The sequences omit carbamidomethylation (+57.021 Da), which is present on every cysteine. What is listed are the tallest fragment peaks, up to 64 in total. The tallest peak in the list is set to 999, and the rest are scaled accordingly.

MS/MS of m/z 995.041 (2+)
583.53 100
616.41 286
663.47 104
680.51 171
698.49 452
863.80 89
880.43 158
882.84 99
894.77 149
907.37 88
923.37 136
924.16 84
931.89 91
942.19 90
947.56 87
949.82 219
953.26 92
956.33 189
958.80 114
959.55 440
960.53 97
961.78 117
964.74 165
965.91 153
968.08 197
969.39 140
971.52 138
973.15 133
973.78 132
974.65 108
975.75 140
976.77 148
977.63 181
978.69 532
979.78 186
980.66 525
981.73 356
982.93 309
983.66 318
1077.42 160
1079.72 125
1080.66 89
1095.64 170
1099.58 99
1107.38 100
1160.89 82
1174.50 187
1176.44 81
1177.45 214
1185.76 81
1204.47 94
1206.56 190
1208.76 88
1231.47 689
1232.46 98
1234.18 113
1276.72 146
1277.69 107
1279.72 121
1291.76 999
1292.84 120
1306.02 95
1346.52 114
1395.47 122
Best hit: unassigned
Measured neutral mass: 1988.067 Da

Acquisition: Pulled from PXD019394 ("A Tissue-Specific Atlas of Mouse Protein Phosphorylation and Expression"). Source organism: Mus musculus. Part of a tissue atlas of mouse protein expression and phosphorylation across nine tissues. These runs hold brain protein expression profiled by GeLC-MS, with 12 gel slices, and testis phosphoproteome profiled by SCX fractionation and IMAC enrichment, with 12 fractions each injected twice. Conditions of this sample: run type: fraction series; material: brain; extract: whole proteome, in-gel tryptic digest; fraction: 6. Enzymatic digestion was performed using trypsin. Acquisition details: instrument LTQ Orbitrap, fragmentation CID. MS2 resolution: low (0.5 m/z tolerance).